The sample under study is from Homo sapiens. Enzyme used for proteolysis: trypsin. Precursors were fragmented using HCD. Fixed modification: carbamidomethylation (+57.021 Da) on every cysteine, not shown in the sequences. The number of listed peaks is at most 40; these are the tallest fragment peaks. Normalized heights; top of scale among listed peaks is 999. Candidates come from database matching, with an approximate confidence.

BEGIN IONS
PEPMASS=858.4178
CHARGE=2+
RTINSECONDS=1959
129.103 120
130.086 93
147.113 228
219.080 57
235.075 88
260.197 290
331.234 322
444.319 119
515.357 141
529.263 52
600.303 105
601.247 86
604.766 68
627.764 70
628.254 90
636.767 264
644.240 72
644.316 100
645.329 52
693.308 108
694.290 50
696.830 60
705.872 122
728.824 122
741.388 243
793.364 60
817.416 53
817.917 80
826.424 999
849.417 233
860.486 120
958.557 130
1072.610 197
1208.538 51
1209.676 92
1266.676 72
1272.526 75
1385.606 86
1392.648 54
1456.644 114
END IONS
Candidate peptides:
1. SM[Oxidation]AGSGHNVSQEALAIK 99%
Elemental formula: C70H118N22O26S
Monoisotopic mass: 1714.8308 Da
Explained intensity: 85%
Bond coverage: 10 of 16
Taxon: Homo sapiens
Observed mass: 1714.821 Da
Order not shown by the fragments: S1-M2, G4-S5, G6-H7, V9-E12
Explained peaks: 129.103 y1-H2O | 130.086 y1-NH3 | 147.113 y1 | 219.080 internal M[Oxidation]A | 235.075 b2 | 260.197 y2 | 331.234 y3 | 444.319 y4 | 515.357 y5 | 601.247 b12(2+) | 627.764 b13-H2O(2+) | 628.254 b13-NH3(2+) | 636.767 b13(2+) | 644.240 b7 | 693.308 b14(2+) | 694.290 b8-CH4SO | 705.872 y14(2+) | 728.824 b15(2+) | 741.388 y15(2+) | 793.364 b9-CH4SO | 826.424 precursor-CH4SO(2+) | 849.417 precursor-H2O(2+) | 958.557 y9 | 1072.610 y10 | 1266.676 y12 | 1272.526 b13 | 1385.606 b14 | 1392.648 b15-CH4SO | 1456.644 b15